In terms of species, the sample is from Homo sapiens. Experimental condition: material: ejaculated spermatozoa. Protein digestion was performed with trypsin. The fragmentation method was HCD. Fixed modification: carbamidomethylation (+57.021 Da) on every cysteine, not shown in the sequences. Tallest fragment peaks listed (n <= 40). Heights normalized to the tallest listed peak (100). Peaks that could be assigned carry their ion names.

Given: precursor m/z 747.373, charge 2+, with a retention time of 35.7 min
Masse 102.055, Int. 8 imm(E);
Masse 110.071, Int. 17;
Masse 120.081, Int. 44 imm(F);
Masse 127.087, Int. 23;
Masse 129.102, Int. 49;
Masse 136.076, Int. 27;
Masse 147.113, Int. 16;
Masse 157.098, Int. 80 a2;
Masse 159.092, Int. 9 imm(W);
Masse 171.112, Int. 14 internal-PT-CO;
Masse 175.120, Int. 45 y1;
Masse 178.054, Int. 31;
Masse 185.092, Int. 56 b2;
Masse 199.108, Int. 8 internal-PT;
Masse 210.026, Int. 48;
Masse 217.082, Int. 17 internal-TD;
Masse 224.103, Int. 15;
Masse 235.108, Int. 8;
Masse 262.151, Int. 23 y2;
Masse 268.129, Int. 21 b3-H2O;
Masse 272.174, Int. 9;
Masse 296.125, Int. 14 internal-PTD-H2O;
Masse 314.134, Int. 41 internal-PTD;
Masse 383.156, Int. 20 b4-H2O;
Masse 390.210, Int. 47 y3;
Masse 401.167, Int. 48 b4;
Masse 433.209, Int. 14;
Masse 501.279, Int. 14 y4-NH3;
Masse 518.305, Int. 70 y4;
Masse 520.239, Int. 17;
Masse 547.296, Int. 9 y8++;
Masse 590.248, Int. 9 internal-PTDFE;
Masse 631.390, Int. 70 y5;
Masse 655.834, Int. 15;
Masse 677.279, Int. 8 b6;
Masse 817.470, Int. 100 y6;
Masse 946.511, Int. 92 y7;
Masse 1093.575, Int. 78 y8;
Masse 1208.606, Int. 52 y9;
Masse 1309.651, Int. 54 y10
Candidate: SPTDFEWLKQSR - 99%
Modifications: none
Molecular formula: C67H100N18O21
Monoisotopic mass: 1492.7310 Da
Intensity explained: 78%
Precursor neutral mass: 1492.731 Da